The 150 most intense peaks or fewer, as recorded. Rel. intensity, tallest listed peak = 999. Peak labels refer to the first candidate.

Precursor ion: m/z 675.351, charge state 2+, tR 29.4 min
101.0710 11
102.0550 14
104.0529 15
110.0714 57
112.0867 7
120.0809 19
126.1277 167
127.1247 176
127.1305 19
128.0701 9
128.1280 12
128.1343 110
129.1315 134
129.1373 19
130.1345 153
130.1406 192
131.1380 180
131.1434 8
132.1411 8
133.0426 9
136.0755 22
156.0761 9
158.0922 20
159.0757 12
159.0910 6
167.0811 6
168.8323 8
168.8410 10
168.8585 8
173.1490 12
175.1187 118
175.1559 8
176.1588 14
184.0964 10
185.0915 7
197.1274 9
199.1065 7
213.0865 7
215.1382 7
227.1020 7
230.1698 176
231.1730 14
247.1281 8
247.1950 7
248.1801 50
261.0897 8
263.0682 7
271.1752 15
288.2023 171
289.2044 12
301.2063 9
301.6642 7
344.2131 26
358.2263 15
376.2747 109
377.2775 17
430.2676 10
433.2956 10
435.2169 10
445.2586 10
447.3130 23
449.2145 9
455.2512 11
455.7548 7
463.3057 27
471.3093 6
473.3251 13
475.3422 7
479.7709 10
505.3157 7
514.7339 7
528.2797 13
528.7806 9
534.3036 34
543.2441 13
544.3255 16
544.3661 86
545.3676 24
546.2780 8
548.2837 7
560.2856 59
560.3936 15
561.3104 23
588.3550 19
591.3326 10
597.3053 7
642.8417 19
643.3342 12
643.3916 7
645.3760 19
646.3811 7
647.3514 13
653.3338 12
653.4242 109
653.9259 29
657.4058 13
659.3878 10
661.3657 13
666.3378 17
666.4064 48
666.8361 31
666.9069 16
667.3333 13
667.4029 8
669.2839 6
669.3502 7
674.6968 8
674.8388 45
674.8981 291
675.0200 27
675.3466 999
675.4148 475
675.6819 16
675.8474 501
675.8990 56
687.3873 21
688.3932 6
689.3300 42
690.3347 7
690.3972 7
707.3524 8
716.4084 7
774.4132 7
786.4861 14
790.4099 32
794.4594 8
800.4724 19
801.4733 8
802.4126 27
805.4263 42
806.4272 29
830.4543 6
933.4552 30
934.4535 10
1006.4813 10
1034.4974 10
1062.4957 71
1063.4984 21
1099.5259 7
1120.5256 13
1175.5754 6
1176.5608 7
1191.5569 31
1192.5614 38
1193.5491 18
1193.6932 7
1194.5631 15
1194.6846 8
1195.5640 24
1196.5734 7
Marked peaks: 675.35: prec^2+, 675.85: prec^2+ 13C, 130.14: tag reporter, 131.14: tag reporter, 127.12: tag reporter, 230.17: whole tag, 288.20: y2, 126.13: tag reporter, 130.13: tag reporter, 129.13: tag reporter, 175.12: y1, 128.13: tag reporter, 1062.50: b7, 560.29: b3, 689.33: b4, 790.41: y6, 666.84: prec-NH3^2+, 933.46: b6, 802.41: b5, 344.21: b1, 1063.50: b7 13C, 158.09: y1-NH3, 127.13: tag reporter, 129.14: tag reporter, 666.34: prec-H2O^2+, 271.18: y2-NH3, 104.05: Imm-M, 102.06: Imm-E, 231.17: whole tag 13C, 661.37: y5, 667.33: prec-NH3^2+ 13C, 128.13: tag reporter, 289.20: y2 13C, 1006.48: y8, 445.26: b2, 934.45: b6 13C, 1034.50: a7, 131.14: tag reporter, 132.14: tag reporter 13C, 112.09: Imm-R-NH3, 548.28: y4, 774.41: a5, 690.33: b4 13C, 1175.58: b8
Suggested sequence: (tmt)-NTDEIMEIR, probability 99%
Modified residues: a TMT 6/10/11-plex tag on the N-terminus
Calculated monoisotopic mass: 1348.6860 Da
Cleavages seen: 8 of 8
Taxon: Oceanidesulfovibrio marinus
Order not fixed by the main ion series: none

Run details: Sample origin: Oceanidesulfovibrio marinus. Sample details: run type: fraction series; strain: CS1; material: cells. The digestion used trypsin. The fragmentation method was HCD, and the measurements were made on Q Exactive Plus.